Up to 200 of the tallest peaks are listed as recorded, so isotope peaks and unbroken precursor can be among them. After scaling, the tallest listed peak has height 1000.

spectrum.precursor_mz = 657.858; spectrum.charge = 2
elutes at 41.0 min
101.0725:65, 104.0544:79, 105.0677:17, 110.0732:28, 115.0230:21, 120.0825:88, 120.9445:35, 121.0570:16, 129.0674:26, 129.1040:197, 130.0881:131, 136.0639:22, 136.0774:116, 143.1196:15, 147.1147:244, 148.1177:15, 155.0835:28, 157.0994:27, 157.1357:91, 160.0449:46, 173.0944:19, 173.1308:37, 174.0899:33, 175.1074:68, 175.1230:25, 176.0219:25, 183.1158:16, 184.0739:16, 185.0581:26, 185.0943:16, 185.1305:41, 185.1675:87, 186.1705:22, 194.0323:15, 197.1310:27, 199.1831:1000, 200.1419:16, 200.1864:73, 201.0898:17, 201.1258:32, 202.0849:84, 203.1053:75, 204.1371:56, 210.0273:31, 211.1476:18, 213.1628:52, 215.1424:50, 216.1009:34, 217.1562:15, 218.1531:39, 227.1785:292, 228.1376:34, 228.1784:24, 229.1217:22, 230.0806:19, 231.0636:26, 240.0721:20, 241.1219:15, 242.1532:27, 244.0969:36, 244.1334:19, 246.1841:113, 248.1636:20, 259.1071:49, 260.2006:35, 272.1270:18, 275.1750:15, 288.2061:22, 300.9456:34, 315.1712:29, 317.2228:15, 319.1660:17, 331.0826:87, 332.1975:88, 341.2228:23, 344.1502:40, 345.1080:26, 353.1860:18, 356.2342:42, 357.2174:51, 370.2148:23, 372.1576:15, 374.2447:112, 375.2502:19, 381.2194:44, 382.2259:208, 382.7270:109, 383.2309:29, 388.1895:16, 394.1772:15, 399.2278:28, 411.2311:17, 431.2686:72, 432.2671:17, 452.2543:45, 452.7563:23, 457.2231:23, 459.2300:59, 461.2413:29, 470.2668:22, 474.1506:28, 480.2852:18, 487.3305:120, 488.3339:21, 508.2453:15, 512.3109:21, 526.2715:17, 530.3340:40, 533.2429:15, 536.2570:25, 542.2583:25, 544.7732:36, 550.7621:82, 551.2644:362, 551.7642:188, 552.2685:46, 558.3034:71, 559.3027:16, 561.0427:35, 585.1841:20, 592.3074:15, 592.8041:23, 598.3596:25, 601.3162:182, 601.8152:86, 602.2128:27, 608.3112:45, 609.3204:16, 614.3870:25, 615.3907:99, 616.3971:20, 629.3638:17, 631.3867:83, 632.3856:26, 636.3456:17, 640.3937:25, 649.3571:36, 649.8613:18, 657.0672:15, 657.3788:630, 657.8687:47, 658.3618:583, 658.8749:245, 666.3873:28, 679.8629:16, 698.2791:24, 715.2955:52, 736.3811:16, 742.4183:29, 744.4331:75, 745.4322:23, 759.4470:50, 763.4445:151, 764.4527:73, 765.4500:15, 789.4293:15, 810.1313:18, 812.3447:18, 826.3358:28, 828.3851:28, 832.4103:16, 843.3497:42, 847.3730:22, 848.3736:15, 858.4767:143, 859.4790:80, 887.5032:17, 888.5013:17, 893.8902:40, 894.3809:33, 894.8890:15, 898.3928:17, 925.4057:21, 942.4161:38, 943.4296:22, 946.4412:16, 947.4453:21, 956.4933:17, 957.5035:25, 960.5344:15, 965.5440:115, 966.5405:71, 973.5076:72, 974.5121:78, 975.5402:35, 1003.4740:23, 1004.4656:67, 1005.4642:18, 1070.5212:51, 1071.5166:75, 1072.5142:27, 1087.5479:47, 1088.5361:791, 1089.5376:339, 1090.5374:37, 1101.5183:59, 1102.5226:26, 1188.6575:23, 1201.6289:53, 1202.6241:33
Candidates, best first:
1. LLN[+0.9840]DNEQLQVK, probability 99%
Mods: deamidation on N3
Monoisotopic mass: 1313.6827 Da
Backbone bonds with an ion: 10 of 10
Observed mass: 1313.701 Da
Residues the ladder does not order: none
What each peak is: 101.0725 -> Q immonium; 129.1040 -> y1-H2O; 130.0881 -> y1-NH3; 147.1147 -> y1; 148.1177 -> y1+i; 199.1831 -> a2; 200.1419 -> internal-QV-CO; 200.1864 -> a2+i; 201.1258 -> internal-LN[+0.9840]-CO; 202.0849 -> internal-DN-CO; 216.1009 -> internal-NE-CO; 227.1785 -> b2; 228.1376 -> internal-QV; 229.1217 -> internal-LN[+0.9840]; 230.0806 -> internal-DN; 231.0636 -> internal-N[+0.9840]D; 242.1532 -> internal-QL; 244.0969 -> internal-NE; 246.1841 -> y2; 341.2228 -> internal-LQV; 344.1502 -> internal-LN[+0.9840]D; 345.1080 -> internal-N[+0.9840]DN; 356.2342 -> y3-H2O; 357.2174 -> y3-NH3; 370.2148 -> internal-QLQ; 372.1576 -> internal-NEQ; 374.2447 -> y3; 375.2502 -> y3+i; 474.1506 -> internal-N[+0.9840]DNE; 487.3305 -> y4; 488.3339 -> y4+i; 536.2570 -> y9-NH3²⁺; 544.7732 -> y9²⁺; 592.3074 -> y10-H2O²⁺; 592.8041 -> y10-NH3²⁺; 598.3596 -> y5-NH3; 601.3162 -> y10²⁺; 601.8152 -> y10²⁺+i; 615.3907 -> y5; 616.3971 -> y5+i; 744.4331 -> y6; 745.4322 -> y6+i; 828.3851 -> b7; 858.4767 -> y7; 859.4790 -> y7+i; 973.5076 -> y8; 974.5121 -> y8+i; 1070.5212 -> y9-H2O; 1071.5166 -> y9-NH3; 1072.5142 -> y9-NH3+i; 1088.5361 -> y9; 1089.5376 -> y9+i; 1090.5374 -> y9+2i; 1201.6289 -> y10; 1202.6241 -> y10+i

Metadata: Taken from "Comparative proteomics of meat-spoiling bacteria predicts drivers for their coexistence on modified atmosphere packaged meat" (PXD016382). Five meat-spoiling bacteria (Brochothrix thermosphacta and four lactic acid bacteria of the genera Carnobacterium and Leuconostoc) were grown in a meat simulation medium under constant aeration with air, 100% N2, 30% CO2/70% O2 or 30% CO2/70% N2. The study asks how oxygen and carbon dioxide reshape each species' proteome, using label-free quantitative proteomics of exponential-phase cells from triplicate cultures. Experimental condition: material: bacterial cells; medium: meat simulation medium; time: exponential growth phase. The peptides result from digestion with trypsin. Recorded with HCD fragmentation (instrument: Q Exactive HF-X).